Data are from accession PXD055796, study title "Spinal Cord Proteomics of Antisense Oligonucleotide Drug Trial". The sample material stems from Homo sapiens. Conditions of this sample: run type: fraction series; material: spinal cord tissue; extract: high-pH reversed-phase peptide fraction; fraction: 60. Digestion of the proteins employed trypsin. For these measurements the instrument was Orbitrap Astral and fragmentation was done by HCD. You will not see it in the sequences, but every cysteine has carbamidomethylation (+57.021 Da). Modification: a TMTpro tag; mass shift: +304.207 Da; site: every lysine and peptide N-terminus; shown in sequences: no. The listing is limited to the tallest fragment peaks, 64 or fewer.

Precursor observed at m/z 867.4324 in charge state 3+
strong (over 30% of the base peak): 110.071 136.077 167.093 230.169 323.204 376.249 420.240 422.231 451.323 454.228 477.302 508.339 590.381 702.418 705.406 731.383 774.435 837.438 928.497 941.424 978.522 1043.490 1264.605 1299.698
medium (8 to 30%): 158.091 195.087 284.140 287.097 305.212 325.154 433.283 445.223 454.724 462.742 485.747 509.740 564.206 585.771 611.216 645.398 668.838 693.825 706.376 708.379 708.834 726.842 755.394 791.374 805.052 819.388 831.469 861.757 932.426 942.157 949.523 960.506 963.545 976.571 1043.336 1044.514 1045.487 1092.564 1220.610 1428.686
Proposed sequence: ATLDCLNGDYNVEEGHGK 0.99
Formula: C98[13C]14H176N26[15N]4O38S; Share of listed intensity explained: 41%; Cleavages seen: 13 of 17; From protein: Adenylate cyclase type 8 (ADCY8, P40145); Species: Homo sapiens; Measured neutral mass: 2599.275 Da
Peak annotations:
imm(H): 110.071
imm(Y): 136.077
internal NGD: 287.097
cleaved tag: 305.212
y3²⁺: 323.204
b1: 376.249
y1: 451.323
b2: 477.302
y2: 508.339
b3: 590.381
y3: 645.398
y9²⁺: 668.838
y4: 702.418
b4: 705.406
y5: 831.469
parent-NH3³⁺: 861.757
y6: 960.506
b6: 978.522
b7: 1092.564
b9: 1264.605